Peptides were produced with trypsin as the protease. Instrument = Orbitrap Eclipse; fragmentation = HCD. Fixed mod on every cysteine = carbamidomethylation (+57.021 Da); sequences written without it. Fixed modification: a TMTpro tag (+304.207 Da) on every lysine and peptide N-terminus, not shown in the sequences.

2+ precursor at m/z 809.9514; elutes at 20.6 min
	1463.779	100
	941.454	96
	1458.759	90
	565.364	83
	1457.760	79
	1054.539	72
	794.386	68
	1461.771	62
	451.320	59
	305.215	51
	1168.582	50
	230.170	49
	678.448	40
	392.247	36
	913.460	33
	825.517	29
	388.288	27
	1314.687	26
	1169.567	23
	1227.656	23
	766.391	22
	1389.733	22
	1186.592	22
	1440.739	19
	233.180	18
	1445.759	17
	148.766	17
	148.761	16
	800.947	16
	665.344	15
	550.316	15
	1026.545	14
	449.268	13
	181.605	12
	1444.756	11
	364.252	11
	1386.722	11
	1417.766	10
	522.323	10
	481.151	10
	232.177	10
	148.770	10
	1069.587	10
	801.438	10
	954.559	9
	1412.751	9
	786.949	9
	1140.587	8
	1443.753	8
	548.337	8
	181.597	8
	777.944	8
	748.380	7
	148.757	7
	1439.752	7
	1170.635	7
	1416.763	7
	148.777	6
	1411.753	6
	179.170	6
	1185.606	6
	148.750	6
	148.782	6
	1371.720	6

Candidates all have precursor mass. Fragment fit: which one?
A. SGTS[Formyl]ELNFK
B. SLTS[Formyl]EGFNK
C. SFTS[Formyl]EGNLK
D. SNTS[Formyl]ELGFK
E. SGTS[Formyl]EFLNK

E fits best. Count of matched b and y ions: 12 for A, 6 for B, 6 for C, 5 for D and 16 for E.

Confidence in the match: strong
Annotated peaks:
y1	451.32
y2	565.36
y3	678.45
y4	825.52
y5	954.56
y6	1069.59
y7	1170.64
y8	1227.66
b1	392.25
b2	449.27
b3	550.32
b4	665.34
b5	794.39
b6	941.45
b7	1054.54
b8	1168.58
y2-NH3	548.34
a1	364.25
a3	522.32
a5	766.39
a6	913.46
a7	1026.55
a8	1140.59
precursor-H2O++	800.95
precursor-NH3++	801.44
cleaved tag	305.22